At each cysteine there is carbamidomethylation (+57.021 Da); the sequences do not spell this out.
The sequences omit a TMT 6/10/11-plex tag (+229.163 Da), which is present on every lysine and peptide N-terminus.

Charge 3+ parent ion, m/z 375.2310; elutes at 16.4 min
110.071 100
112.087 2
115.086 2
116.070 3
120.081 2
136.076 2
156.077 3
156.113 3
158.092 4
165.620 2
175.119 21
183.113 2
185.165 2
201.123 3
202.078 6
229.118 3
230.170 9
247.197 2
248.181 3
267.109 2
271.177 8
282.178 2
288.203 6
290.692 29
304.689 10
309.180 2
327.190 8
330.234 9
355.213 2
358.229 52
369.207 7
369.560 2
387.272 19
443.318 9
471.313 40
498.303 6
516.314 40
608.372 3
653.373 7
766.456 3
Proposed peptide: QLHEVIR - 0.99
Modified residues: only the fixed ones
Chemical formula: C47[13C]4H87N14[15N]O13
Calculated mass: 1122.6712 Da
Share of listed intensity explained: 84%
Bonds covered: 6 of 6
Peptide ends: one end was not made by the enzyme
Order not fixed by the main ion series: none
Assignments:
y1 175.119
y2 288.203
y3 387.272
y4 516.314
y5 653.373
y5^2+ 327.190
y6 766.456
b1 358.229
b2 471.313
b3 608.372
b3^2+ 304.689
b4^2+ 369.207
y1-NH3 158.092
y2-NH3 271.177
y4-H2O 498.303
a1 330.234
a2 443.318
internal EV-CO 201.123
internal EV 229.118
internal HE 267.109
H immonium 110.071
R-NH3 immonium 112.087
intact tag 230.170

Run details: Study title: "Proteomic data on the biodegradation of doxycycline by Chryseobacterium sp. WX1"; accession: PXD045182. Sample organism: Chryseobacterium sp. P567. Sample details: strain: WX1; material: cells; time: 24 h; medium: doxycycline degradation medium. For digestion, trypsin was used. The mass spectrometer used was Orbitrap Exploris 480, with HCD as the fragmentation method.